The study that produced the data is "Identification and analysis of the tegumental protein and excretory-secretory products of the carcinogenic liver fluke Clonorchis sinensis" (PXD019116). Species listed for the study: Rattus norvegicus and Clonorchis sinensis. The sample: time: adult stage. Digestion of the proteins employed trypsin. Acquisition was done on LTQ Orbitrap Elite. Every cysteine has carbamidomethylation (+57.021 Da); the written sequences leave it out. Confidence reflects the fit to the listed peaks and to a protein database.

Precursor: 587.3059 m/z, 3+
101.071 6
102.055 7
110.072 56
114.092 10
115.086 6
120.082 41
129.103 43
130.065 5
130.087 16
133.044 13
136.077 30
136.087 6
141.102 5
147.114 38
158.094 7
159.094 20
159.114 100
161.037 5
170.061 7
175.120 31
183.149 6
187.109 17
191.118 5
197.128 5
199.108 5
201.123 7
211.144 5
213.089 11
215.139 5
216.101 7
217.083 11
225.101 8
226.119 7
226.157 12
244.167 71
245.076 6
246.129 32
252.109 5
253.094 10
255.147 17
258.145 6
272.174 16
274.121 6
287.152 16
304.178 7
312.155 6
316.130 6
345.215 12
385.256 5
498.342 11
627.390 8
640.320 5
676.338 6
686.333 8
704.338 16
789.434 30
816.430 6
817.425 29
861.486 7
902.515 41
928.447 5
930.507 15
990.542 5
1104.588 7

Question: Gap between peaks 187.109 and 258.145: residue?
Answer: Gap of 71.036 observed, consistent with residue mass 71.037 for alanine (A).

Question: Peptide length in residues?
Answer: 15 residues in total.

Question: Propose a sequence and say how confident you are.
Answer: SVAFDHNQAYELLPR
Posterior probability: 99%

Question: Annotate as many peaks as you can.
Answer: {"101.071": "Imm-Q", "102.055": "Imm-E", "110.072": "Imm-H", "120.082": "Imm-F", "136.077": "Imm-Y", "158.094": "y1-NH3", "159.114": "a2", "175.120": "y1", "187.109": "b2", "255.147": "y2-NH3", "258.145": "b3", "272.174": "y2", "385.256": "y3", "498.342": "y4", "627.390": "y5", "861.486": "y7"}